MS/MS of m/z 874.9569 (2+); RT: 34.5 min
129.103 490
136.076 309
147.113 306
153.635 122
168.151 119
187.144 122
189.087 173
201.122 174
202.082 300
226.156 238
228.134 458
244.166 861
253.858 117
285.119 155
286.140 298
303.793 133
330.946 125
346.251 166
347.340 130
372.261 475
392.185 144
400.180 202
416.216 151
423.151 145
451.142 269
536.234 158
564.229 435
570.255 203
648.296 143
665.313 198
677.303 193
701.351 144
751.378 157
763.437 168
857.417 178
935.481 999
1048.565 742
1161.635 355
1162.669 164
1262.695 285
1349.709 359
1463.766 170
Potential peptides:
1. GDLNSTIIGDDYIKPK [near certain]
PTMs: none; Molecular formula: C77H125N19O27; Cleavages seen: 10 of 15; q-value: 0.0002; Measured neutral mass: 1747.899 Da; Cleavage: one end was not made by the enzyme; Order not shown by the fragments: G1-L3, G9-D10, D11-I13
Fragment matches: y(1)-H2O 129.103, Imm-Y 136.076, y(1) 147.113, int. ST 189.087, int. NS 202.082, y(2)-H2O 226.156, int. LN 228.134, y(2) 244.166, b(3) 286.140, y(3) 372.261, b(4) 400.180, int. LNST 416.216, int. GDDY 451.142, b(6)-H2O 570.255, b(7) 701.351, y(6) 763.437, y(8) 935.481, y(9) 1048.565, y(10) 1161.635, y(11) 1262.695, y(12) 1349.709, y(13) 1463.766

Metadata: Proteolysis: trypsin. Peptides were fragmented with HCD and the spectra were recorded on Q Exactive HF.